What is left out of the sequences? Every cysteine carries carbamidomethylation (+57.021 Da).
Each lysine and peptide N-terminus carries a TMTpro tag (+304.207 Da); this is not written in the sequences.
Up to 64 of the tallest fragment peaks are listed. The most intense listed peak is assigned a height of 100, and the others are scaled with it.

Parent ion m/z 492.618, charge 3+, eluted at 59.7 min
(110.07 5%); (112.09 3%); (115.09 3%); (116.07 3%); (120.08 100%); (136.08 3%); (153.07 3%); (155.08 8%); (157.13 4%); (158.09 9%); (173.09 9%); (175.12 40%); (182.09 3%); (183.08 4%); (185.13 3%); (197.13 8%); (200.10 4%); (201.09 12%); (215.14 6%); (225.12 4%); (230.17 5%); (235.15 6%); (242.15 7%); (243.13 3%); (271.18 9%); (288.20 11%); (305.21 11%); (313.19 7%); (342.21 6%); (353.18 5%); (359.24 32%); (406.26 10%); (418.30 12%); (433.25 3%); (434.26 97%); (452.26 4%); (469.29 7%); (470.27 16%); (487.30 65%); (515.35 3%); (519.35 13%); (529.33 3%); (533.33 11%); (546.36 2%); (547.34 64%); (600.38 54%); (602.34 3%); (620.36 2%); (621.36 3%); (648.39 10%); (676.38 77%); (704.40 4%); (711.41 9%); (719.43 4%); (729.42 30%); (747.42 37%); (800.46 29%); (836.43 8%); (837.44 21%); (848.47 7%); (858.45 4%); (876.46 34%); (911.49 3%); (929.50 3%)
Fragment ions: 175.12 [y1], 288.20 [y2], 359.24 [y3], 487.30 [y4], 600.38 [y5], 729.42 [y6], 800.46 [y7], 929.50 [y8], 434.26 [b1], 547.34 [b2], 676.38 [b3], 747.42 [b4], 876.46 [b5], 158.09 [y1-NH3], 271.18 [y2-NH3], 342.21 [y3-NH3], 469.29 [y4-H2O], 470.27 [y4-NH3], 711.41 [y6-H2O], 911.49 [y8-H2O], 529.33 [b2-H2O], 858.45 [b5-H2O], 406.26 [a1], 519.35 [a2], 648.39 [a3], 719.43 [a4], 848.47 [a5], 157.13 [internal AL-CO], 173.09 [internal EA-CO], 183.08 [internal EA-H2O], 185.13 [internal AL], 200.10 [internal QA], 201.09 [internal EA], 215.14 [internal IE-CO], 225.12 [internal IE-H2O], 242.15 [internal IQ], 243.13 [internal IE], 313.19 [internal IQA], 112.09 [imm. R-NH3], 305.21 [intact tag]
Candidate sequences:
  EIEAEIQALR (confident, 99%)
Elemental formula: C58[13C]7H111N15[15N]2O21 | Calculated monoisotopic mass: 1474.8316 Da | Bonds covered: 9 of 9 | Organism: Homo sapiens | Stretches of unproven order: none

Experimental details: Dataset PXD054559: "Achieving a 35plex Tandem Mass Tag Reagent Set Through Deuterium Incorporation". Species of origin: Homo sapiens. The sample: material: cells. The protease used was trypsin. These are HCD spectra.